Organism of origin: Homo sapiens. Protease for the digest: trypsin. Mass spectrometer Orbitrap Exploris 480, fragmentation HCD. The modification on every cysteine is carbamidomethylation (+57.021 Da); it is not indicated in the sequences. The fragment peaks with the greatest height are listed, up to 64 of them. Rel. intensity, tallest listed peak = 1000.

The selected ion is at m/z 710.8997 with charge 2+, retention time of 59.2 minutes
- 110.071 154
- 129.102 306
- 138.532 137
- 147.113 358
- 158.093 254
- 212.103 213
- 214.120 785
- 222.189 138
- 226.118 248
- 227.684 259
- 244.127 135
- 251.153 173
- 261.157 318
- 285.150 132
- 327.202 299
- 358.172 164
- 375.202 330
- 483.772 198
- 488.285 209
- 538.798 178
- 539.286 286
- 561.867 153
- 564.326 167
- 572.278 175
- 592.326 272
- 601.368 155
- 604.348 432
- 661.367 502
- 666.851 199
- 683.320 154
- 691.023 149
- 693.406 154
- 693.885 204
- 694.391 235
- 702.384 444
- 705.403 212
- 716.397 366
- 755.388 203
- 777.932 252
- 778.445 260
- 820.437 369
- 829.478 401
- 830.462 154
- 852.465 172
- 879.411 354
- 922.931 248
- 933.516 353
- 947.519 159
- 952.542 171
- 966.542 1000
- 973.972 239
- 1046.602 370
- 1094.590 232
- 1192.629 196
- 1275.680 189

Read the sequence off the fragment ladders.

Precursor neutral mass is 1419.785 Da (m/z 710.8997, charge state 2+).

We read the y series from the C-terminus, starting from water plus a proton (19.018):
y1 147.113: +128.095 = K
y2 261.157: +114.044 = N
y3 375.202: +114.045 = N
y4 488.285: +113.083 = L/I
y5 601.368: +113.083 = L/I
y6 716.397: +115.029 = D
y7 829.478: +113.081 = L/I
y8 966.542: +137.064 = H
y9 1094.590: +128.048 = Q
From the final y ion to the full peptide (MH+): 326.20 = a gap of unknown composition

The b series goes from the N-terminus, and its starting value is a proton (1.007):
b2 214.120: +213.113 = a gap that may be G + R, or N + V (this step gives no order)
b3 327.202: +113.082 = L/I
b5 592.326: +265.124 = a gap that may be H + Q (this step gives no order)
b6 705.403: +113.077 = L/I
b7 820.437: +115.034 = D
b8 933.516: +113.079 = L/I
b9 1046.602: +113.086 = L/I
Delta (MH+ - H2O - last b): 356.18 = a gap of unknown composition

Reading, N- to C-terminus: {213.113}LQHLDLLNNK (unresolved stretches are given as masses). L is written for L/I.

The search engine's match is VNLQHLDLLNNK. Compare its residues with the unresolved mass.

VN accounts for the 213.113 gap (calc. 213.111).
Its calculated mass is 1419.783 Da, and the precursor gives 1419.785.

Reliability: high
Fragment ions: 110.071 = imm. H | 129.102 = y1-H2O | 147.113 = y1 | 214.120 = b2 | 244.127 = y2-NH3 | 251.153 = internal-HL | 261.157 = y2 | 327.202 = b3 | 358.172 = y3-NH3 | 375.202 = y3 | 483.772 = y8++ | 488.285 = y4 | 538.798 = y9-H2O++ | 539.286 = y9-NH3++ | 564.326 = a5 | 592.326 = b5 | 601.368 = y5 | 604.348 = y10++ | 661.367 = y11++ | 702.384 = p-NH3++ | 705.403 = b6 | 716.397 = y6 | 820.437 = b7 | 829.478 = y7 | 933.516 = b8 | 966.542 = y8 | 1046.602 = b9 | 1094.590 = y9